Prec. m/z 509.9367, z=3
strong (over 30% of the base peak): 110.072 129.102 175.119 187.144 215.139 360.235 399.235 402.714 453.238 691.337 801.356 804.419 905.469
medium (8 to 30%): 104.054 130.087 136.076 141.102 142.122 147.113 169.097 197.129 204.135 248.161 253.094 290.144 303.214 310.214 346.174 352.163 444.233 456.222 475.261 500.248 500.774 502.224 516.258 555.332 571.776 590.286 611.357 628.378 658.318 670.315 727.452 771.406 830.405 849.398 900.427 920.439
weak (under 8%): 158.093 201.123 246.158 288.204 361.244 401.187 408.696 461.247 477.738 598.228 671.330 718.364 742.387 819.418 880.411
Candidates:
* Q[Deamidated]IRTKVMDVHDGK, 0.75
Marked peaks: 147.113 (y1); 204.135 (y2); 456.222 (y4); 670.315 (y6); 801.356 (y7); 401.187 (y7^2+); 900.427 (y8); 399.235 (b3); 628.378 (b5); 727.452 (b6); 129.102 (y1-H2O); 130.087 (y1-NH3); 611.357 (b5-NH3); 215.139 (a2); 352.163 (internal DVH); 104.054 (M immonium); 110.072 (H immonium)

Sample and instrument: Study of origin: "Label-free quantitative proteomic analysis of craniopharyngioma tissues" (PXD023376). Species of origin: Homo sapiens. Sample details: material: tumor tissue; clinical group: papillary craniopharyngioma. Enzyme used for proteolysis: trypsin. Fragmentation was carried out by HCD, with Q Exactive Plus as the instrument.